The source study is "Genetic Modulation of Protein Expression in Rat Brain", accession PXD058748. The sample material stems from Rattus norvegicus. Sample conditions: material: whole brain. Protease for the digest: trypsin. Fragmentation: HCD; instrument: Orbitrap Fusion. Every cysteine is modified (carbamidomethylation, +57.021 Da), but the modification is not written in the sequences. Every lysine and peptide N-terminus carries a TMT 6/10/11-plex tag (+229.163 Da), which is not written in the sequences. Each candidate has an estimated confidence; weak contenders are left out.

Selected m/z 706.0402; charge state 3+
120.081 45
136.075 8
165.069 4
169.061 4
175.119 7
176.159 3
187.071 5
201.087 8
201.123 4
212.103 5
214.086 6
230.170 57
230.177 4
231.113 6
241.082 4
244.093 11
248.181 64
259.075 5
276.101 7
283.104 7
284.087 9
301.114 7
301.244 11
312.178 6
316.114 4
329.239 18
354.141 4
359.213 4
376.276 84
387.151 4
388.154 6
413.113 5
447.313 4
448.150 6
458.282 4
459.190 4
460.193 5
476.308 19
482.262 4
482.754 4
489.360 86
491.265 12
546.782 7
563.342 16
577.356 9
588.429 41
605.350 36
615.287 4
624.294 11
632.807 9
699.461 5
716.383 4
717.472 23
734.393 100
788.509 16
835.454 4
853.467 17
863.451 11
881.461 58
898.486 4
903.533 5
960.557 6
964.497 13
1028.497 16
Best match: VFEEFM[Oxidation]QGDAEVLK
ID confidence: 0.99
Modified residues: oxidation on M6
Monoisotopic mass: 2115.0964 Da
Explained intensity: 74%
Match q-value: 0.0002
Observed mass: 2115.099 Da
Residues whose order the peaks leave open: none
Peak annotations: 734.393: b4; 489.360: y2; 376.276: y1; 881.461: b5; 230.170: whole tag; 120.081: immonium F; 588.429: y3; 605.350: b3; 717.472: y4; 476.308: b2; 329.239: b1; 853.467: a5; 788.509: y5; 1028.497: b6; 964.497: b6-CH4SO; 863.451: b5-H2O; 301.244: a1; 244.093: GDA internal; 577.356: a3; 201.087: AE internal; 301.114: QGD internal; 276.101: M[Oxidation]Q internal; 448.150: M[Oxidation]QGD internal; 960.557: y7; 699.461: y4-H2O; 903.533: y6; 187.071: DA internal; 716.383: b4-H2O; 316.114: DAE internal